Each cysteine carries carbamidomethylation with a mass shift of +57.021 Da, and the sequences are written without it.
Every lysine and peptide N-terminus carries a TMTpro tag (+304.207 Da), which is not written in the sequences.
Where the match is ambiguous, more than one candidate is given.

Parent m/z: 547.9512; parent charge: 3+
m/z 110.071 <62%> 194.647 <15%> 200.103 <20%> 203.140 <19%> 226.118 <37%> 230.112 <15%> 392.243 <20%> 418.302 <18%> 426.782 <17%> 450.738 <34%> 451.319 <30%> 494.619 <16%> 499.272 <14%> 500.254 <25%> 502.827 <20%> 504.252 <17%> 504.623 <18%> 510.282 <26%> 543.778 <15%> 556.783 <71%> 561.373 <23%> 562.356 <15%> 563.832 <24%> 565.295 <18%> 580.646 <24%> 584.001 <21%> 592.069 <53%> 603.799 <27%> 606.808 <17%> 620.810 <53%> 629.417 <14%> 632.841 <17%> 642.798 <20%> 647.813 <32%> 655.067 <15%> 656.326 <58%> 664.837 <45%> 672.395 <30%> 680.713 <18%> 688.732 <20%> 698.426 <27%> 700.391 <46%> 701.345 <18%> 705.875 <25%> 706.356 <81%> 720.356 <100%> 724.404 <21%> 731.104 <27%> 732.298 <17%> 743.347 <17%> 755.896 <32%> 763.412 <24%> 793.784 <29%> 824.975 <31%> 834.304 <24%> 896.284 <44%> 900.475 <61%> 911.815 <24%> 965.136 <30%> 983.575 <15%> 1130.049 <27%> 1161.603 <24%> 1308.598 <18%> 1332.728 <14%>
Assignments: 203.140 -> y2; 418.302 -> b1; 763.412 -> b4; 900.475 -> b5; 450.738 -> b5++; 499.272 -> b6++; 556.783 -> b7++; 620.810 -> b8++; 656.326 -> b9++; 720.356 -> b10++; 647.813 -> b9-NH3++; 110.071 -> immonium H
Call: LESEHPDQAQAI
Probability correct: 99%
Molecular formula: C64[13C]7H113N17[15N]2O25
Intensity explained: 30%
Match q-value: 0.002
Source protein: Spectrin beta chain, non-erythrocytic 1 (SPTBN1, Q01082)
Position in protein: 1022-1033
Taxon: Homo sapiens
Peptide ends: one end was not made by the enzyme

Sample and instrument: Biological source: Homo sapiens. Experimental condition: run type: fraction series; material: spinal cord tissue; extract: high-pH reversed-phase peptide fraction; fraction: 28. Enzyme used for proteolysis: trypsin. Spectra were acquired by HCD fragmentation; the instrument was Orbitrap Astral.